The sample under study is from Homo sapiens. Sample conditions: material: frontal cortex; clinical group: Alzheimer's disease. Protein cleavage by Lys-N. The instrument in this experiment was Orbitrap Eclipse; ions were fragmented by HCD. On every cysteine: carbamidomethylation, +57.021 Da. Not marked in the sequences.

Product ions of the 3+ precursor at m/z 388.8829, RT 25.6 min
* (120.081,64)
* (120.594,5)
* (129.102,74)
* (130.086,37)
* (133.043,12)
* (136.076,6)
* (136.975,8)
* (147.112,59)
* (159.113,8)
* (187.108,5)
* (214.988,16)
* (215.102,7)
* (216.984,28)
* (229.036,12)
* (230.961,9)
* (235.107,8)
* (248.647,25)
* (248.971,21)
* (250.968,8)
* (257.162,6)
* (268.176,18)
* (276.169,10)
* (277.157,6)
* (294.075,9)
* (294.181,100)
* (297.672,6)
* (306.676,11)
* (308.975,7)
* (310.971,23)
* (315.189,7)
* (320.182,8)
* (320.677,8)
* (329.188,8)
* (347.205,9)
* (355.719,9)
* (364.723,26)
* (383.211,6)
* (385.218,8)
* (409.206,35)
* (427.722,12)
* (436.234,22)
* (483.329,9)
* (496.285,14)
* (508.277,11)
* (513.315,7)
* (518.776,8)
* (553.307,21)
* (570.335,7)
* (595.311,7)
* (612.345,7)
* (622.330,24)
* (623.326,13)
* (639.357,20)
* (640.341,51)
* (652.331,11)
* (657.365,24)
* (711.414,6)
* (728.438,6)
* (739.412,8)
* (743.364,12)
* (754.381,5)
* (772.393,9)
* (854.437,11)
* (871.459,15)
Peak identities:
120.081 Imm-F
129.102 y1-18
130.086 y1-17
147.112 y1
159.113 internal SV-28
187.108 internal SV
215.102 internal VD
248.647 b4-17^2+
257.162 b4^2+
268.176 b2-17
276.169 y2-18
277.157 y2-17
294.181 y2
320.182 b6-18^2+
320.677 b6-17^2+
329.188 b6^2+
383.211 p-17^3+
385.218 internal RLD
409.206 y3
427.722 b8-17^2+
436.234 b8^2+
496.285 b4-17
508.277 y4
513.315 b4
518.776 y9^2+
553.307 b5-17
570.335 b5
595.311 y5
639.357 b6-18
640.341 b6-17
652.331 y6
657.365 b6
739.412 b7-17
854.437 b8-17
871.459 b8
Peptide call: KRLDGSVDFK
Match confidence: 99%
Formula: C51H85N15O16
Monoisotopic mass: 1163.6299 Da
Explained intensity: 69%
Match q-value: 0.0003
Protein: Fibrinogen gamma chain (FGG, P02679)
Position in protein: 222-231
Residues the ladder does not order: R2-D4